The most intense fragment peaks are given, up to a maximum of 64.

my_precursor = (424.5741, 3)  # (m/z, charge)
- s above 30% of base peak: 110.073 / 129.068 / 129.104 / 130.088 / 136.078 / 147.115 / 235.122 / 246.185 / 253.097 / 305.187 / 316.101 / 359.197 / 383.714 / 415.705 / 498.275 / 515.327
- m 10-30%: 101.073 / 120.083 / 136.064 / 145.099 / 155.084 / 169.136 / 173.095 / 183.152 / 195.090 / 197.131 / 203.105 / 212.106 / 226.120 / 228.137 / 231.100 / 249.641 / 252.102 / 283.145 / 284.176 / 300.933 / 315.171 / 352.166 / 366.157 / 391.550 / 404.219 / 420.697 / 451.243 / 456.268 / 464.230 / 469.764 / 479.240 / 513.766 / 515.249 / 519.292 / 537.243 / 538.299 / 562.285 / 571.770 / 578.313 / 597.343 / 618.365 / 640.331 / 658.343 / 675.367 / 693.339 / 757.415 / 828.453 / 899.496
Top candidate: VPHGGGGIVHDVK
Estimated confidence: very high, 99%
Modified residues: none
Monoisotopic mass: 1270.6782 Da
Precursor mass error: +17.5 ppm
Matched intensity: 39%
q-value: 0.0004
Measured neutral mass: 1270.700 Da
Residues the ladder does not order: H10-D11
Peak labels:
| m/z | ion |
|---|---|
| 147.115 | y1 +K |
| 246.185 | y2 +V |
| 498.275 | y4 +HD |
| 249.641 | y4^2 |
| 597.343 | y5 +V |
| 469.764 | y10^2 |
| 538.299 | y11^2 +H |
| 359.197 | y11^3 |
| 391.550 | y12^3 +P |
| 197.131 | b2 +VP |
| 562.285 | b7 |
| 675.367 | b8 +I |
| 513.766 | b11^2 +VHD |
| 129.104 | y1-H2O |
| 130.088 | y1-NH3 |
| 578.313 | y12-NH3^2 |
| 169.136 | a2 |
| 228.137 | internal GGI |
| 352.166 | internal VHD |
| 110.073 | imm(H) |

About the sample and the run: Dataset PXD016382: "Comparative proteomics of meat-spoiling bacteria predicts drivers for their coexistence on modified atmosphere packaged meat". The protease used was trypsin. The fragmentation method was HCD, and the measurements were made on Q Exactive HF-X.